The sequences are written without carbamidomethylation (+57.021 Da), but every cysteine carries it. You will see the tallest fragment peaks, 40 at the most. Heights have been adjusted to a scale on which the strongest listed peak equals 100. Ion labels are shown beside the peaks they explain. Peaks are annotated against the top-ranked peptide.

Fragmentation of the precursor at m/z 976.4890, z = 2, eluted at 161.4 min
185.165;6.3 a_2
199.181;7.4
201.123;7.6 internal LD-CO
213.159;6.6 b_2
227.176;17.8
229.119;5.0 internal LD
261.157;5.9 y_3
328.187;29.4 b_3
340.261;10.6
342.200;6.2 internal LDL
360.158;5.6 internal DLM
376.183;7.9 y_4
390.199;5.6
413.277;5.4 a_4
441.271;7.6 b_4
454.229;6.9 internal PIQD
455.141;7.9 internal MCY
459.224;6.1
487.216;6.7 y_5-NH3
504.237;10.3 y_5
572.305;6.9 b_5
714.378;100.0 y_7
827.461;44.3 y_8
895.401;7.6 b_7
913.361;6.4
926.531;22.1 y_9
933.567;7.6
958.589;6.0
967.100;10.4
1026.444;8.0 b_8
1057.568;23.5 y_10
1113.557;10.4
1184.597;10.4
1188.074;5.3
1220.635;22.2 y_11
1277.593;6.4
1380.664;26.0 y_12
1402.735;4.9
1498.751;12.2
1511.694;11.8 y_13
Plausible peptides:
1) VLDLMCYMVLPIQDGGK [almost certain]
Modifications: only the fixed ones; Calculated mass: 1950.9617 Da; Intensity explained: 76%; Bonds covered: 12 of 16; Measured neutral mass: 1950.963 Da; Residues the ladder does not order: V1-L2, P11-I12, G15-K17

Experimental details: In terms of species, the sample is from Homo sapiens. Recorded for this sample: run type: fraction series; material: cell lysate tryptic digest; method: 2D SCX-RP UHPLC-MS/MS, long gradients; fraction: SCX 20 mM salt step. Proteins were subjected to digestion with trypsin. Fragmented by HCD.